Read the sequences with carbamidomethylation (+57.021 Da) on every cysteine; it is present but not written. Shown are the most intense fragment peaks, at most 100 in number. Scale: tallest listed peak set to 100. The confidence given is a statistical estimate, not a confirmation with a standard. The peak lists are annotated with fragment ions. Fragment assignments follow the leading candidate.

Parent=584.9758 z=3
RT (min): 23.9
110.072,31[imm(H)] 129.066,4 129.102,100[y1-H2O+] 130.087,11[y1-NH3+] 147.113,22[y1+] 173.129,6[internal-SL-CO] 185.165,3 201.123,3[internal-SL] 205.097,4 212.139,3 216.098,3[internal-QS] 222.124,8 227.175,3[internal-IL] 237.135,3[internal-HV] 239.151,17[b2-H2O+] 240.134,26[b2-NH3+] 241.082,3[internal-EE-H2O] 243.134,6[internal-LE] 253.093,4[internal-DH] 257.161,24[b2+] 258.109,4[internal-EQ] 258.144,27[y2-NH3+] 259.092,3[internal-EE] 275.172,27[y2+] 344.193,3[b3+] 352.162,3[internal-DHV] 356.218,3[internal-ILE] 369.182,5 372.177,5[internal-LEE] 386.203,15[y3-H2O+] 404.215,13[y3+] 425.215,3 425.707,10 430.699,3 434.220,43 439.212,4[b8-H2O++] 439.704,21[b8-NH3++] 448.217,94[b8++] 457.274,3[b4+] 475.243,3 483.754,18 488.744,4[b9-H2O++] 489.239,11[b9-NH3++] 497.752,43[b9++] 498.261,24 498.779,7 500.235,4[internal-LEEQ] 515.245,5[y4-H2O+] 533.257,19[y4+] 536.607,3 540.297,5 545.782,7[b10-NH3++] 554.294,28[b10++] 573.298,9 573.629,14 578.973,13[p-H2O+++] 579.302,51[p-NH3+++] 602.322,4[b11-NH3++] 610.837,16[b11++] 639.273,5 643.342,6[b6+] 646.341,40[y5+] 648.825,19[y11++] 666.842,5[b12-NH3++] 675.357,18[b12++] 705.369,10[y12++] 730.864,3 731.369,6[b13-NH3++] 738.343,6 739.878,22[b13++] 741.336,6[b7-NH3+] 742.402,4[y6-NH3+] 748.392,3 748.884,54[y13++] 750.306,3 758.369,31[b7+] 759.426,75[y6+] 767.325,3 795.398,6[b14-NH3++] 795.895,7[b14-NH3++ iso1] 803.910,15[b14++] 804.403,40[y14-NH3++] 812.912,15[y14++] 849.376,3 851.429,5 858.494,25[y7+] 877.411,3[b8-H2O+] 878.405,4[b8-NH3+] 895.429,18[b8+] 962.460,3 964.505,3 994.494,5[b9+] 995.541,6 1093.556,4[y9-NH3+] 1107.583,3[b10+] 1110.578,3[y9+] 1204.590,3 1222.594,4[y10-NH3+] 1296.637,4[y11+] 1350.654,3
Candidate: KQSLGEDHVILEEQK
Certainty: 0.99
Competing matches: none found
Modifications: none
Calculated mass: 1751.9054 Da
Explained intensity: 84%
Neutral mass: 1751.906 Da
Residues the ladder does not order: G5-E6

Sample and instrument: Sample details: run type: standard. Frag. method: HCD. The peptides are synthetic standards.